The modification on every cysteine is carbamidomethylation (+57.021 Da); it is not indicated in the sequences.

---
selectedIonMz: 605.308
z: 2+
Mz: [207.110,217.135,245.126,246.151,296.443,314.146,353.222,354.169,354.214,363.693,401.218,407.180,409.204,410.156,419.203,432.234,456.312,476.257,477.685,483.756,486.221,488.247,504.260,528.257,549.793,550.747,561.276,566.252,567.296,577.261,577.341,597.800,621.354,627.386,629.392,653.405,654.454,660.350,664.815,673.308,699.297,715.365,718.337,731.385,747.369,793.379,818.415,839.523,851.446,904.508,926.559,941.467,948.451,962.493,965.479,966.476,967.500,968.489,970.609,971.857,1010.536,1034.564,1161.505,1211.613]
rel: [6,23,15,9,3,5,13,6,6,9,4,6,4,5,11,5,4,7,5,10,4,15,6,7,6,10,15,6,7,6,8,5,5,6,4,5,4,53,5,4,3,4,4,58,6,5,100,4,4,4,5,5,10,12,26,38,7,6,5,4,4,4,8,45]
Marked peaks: y(3) at 432.23, y(4) at 561.28, y(5) at 660.35, y(6) at 731.39, y(7) at 818.42, y(8) at 965.48, y(8)-NH3 at 948.45, a(2) at 217.14
Potential peptides: {"MLFSAVEWAR": 0.99}
Elemental formula: C56H84N14O14S
Calculated mass: 1208.6012 Da
Organism: Homo sapiens

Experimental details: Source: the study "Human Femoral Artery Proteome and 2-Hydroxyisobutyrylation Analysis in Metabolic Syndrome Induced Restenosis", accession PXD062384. Material from Homo sapiens was analysed. Proteolysis: trypsin. Instrument for these spectra: timsTOF Pro. Where isotope peaks gave a fragment's charge, it was converted to its singly charged m/z.